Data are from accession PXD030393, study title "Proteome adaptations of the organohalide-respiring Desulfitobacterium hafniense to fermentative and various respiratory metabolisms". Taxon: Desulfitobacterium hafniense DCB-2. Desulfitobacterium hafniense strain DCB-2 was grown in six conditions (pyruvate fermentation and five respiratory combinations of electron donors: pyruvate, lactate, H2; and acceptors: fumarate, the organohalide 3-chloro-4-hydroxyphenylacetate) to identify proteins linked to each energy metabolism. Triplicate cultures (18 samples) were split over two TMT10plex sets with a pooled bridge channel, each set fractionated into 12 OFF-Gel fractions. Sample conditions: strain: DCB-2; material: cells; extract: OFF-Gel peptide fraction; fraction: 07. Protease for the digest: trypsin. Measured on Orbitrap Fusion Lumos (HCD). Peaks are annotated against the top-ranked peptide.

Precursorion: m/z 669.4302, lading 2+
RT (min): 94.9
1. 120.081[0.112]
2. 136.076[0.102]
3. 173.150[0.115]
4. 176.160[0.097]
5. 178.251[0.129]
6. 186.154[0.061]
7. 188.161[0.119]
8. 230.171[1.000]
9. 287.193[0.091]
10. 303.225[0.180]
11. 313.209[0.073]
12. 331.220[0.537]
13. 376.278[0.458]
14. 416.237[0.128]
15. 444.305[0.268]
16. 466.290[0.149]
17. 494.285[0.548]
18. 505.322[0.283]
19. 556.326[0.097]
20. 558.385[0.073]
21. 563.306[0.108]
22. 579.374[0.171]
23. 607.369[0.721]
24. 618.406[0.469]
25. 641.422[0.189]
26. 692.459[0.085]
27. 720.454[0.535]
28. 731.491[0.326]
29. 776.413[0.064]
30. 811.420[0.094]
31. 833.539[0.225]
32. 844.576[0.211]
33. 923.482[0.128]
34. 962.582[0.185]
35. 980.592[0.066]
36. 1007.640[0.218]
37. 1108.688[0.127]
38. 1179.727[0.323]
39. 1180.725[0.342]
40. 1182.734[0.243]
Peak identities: 376.278 y1 | 505.322 y2 | 618.406 y3 | 731.491 y4 | 844.576 y5 | 1007.640 y6 | 331.220 b1 | 494.285 b2 | 607.369 b3 | 720.454 b4 | 833.539 b5 | 962.582 b6 | 303.225 a1 | 466.290 a2 | 579.374 a3 | 692.459 a4 | 136.076 imm. Y | 230.171 tag ion
Candidates: {"[+229.1629]-TYLILEK[+229.1629]": "99%"}
PTMs: a TMT 6/10/11-plex tag on the N-terminus and a TMT 6/10/11-plex tag on K7
Elemental formula: C58[13C]8H110N10[15N]2O16
Precursor error: +6.5 ppm
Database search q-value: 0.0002